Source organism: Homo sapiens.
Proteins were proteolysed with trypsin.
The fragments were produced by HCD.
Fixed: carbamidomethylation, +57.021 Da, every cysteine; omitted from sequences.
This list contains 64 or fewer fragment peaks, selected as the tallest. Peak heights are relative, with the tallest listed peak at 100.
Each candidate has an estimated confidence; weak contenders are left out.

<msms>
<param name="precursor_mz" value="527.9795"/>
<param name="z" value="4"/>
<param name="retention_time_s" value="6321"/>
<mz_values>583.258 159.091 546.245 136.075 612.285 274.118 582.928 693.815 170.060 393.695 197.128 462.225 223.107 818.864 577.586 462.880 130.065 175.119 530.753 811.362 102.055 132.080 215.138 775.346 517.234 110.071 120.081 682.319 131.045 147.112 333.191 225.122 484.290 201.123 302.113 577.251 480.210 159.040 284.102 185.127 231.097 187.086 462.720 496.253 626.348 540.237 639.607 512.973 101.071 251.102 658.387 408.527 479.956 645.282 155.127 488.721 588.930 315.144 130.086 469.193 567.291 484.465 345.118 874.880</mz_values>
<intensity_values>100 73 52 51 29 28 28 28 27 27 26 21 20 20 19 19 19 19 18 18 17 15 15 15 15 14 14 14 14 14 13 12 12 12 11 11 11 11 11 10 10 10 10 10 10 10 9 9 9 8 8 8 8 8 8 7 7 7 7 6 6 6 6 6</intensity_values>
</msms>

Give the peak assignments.
y1 = 175.119; y6(2+) = 393.695; y7(2+) = 462.225; y8(2+) = 530.753; y9(2+) = 612.285; y9(3+) = 408.527; y10(2+) = 693.815; y10(3+) = 462.880; y11(2+) = 775.346; y11(3+) = 517.234; y12(2+) = 818.864; y12(3+) = 546.245; y13(3+) = 588.930; b1 = 159.040; b2 = 345.118; a1 = 131.045; internal SY-28 = 223.107; internal SY = 251.102; internal WQ = 315.144; imm Q = 101.071; imm H = 110.071; imm Y = 136.075; imm W = 159.091

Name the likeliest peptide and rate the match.
1) [+43.0058]-DWQSYYYHHPQDRDR (prob. 0.99)
Likely also present: ELEDAYWK/2 at m/z 527.25, with y1 = 147.112; y2 = 333.191; y3 = 496.253; y4 = 567.291; y5 = 682.319; y6 = 811.362